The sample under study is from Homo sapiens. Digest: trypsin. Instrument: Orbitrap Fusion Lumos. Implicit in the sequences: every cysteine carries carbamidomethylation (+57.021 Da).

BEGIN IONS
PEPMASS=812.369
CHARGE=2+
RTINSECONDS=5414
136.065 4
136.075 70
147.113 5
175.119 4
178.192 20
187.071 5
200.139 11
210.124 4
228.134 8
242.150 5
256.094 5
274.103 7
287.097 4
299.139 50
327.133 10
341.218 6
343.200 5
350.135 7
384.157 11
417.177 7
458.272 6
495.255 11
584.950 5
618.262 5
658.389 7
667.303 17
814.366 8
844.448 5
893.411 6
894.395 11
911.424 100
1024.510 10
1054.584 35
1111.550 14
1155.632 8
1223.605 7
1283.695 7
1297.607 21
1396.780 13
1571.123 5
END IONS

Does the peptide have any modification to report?
The answer is no.

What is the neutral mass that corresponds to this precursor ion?
Multiplying (m/z − 1.00728) by 2 gives a neutral mass of 1622.723 Da.

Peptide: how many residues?
The peptide is 14 residues long.

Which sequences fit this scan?
#1 YYGESLPFGDNSFK | almost certain

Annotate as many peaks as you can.
147.113 -> y1; 495.255 -> y4; 667.303 -> y6; 814.366 -> y7; 911.424 -> y8; 1024.510 -> y9; 1111.550 -> y10; 1297.607 -> y12; 327.133 -> b2; 384.157 -> b3; 893.411 -> y8-H2O; 894.395 -> y8-NH3; 299.139 -> a2; 187.071 -> internal GE; 256.094 -> internal GES-H2O; 274.103 -> internal GES; 287.097 -> internal GDN; 350.135 -> internal YGE; 417.177 -> internal PFGD; 136.075 -> imm(Y)

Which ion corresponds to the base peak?
The identity of the m/z 911.424 peak is y8: the last 8 residues (PFGDNSFK), charge 1+.

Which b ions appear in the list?
b2 and b3.

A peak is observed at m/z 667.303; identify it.
The ion y6 accounts for m/z 667.303: the last 6 residues (GDNSFK), charge 1+.